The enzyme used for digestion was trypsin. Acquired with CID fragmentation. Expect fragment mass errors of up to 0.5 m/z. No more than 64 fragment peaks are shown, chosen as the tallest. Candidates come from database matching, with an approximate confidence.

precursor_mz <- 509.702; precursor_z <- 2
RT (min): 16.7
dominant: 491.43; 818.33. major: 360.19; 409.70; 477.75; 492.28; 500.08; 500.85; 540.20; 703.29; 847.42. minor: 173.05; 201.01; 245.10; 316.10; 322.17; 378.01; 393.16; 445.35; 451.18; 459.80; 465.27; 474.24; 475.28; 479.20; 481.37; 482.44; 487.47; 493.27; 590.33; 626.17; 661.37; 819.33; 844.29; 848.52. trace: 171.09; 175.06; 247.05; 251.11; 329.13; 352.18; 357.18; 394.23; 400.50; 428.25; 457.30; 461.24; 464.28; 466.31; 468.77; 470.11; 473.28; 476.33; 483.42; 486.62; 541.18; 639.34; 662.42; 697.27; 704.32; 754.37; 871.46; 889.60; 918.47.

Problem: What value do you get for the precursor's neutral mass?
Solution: 1017.389 Da, the result of (m/z minus 1.00728) times 2.

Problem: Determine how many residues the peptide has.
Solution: A total of 8 residues.

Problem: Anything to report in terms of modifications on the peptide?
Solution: Yes, list oxidation on M5 and oxidation on M7.

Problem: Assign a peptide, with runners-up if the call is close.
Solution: AEDYM[+15.9949]AM[+15.9949]R, 0.99

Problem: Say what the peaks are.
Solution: y1 (175.06), y2 (322.17), y3 (393.16), y4 (540.20), y5 (703.29), y5++ (352.18), y6 (818.33), y6++ (409.70), y7++ (474.24), b2 (201.01), b3 (316.10), b4 (479.20), b5 (626.17), b6 (697.27), b7 (844.29), y7-H2O++ (465.27), b4-H2O (461.24), a2 (173.05), a4 (451.18), precursor-H2O++ (500.85), y3 13C (394.23), y4 13C (541.18), y5 13C (704.32), y6 13C (819.33)

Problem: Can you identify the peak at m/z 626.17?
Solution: m/z 626.17, ion b5, the first 5 residues (AEDYM), charge 1+.

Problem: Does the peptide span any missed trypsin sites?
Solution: None.

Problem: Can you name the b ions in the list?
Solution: b2, b3, b4, b5, b6 and b7.